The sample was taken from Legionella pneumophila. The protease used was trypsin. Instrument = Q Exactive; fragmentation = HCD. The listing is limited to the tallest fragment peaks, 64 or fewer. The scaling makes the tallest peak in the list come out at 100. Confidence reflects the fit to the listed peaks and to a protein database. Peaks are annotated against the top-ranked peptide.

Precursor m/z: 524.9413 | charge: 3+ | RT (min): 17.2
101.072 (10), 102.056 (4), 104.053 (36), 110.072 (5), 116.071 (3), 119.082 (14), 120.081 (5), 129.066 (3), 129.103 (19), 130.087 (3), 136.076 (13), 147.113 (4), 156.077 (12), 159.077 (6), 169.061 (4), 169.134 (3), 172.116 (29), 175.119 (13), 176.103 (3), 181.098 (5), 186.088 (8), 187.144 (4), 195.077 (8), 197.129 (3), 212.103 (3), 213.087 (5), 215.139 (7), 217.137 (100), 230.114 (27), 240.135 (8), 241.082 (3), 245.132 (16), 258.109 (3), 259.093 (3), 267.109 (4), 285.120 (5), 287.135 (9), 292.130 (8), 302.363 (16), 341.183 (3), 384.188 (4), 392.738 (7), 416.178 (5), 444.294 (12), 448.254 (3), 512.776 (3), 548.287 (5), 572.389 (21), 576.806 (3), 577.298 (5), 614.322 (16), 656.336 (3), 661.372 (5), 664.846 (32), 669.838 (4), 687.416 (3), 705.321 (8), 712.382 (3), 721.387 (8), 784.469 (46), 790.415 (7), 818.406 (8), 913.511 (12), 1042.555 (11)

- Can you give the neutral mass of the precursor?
  That works out to 1571.802 Da: (m/z − 1.00728) × 3.

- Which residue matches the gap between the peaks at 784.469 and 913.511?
  The match is glutamate (E): gap 129.042, residue mass 129.043.

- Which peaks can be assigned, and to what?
  175.119 -> y1 +R, 444.294 -> y4 +GVI, 572.389 -> y5 +K, 687.416 -> y6 +D, 784.469 -> y7 +P, 392.738 -> y7(2+), 913.511 -> y8 +E, 1042.555 -> y9 +E, 614.322 -> y11(2+) +GQ, 664.846 -> y12(2+) +T, 721.387 -> y13(2+) +L, 245.132 -> b2 +ML, 448.254 -> y8-H2O(2+), 512.776 -> y9-H2O(2+), 576.806 -> y10-H2O(2+), 577.298 -> y10-NH3(2+), 656.336 -> y12-NH3(2+), 712.382 -> y13-H2O(2+), 217.137 -> a2, 159.077 -> internal-TG, 186.088 -> internal-GQ, 187.144 -> internal-LT-CO, 197.129 -> internal-LT-H2O, 213.087 -> internal-PD, 215.139 -> internal-LT, 230.114 -> internal-QE-CO, 241.082 -> internal-EE-H2O, 258.109 -> internal-QE, 259.093 -> internal-EE, 287.135 -> internal-TGQ, 341.183 -> internal-PDK, 416.178 -> internal-TGQE, 101.072 -> Q immonium, 102.056 -> E immonium, 104.053 -> M immonium

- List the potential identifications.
  MLTGQEEPDKGVIR
Assignment confidence: confident, 99%

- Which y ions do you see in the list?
  y1, y4, y5, y6, y7, y8, y9, y11, y12 and y13.

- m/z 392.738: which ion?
  For m/z 392.738, the assignment is y7(2+): the last 7 residues (PDKGVIR), charge 2+.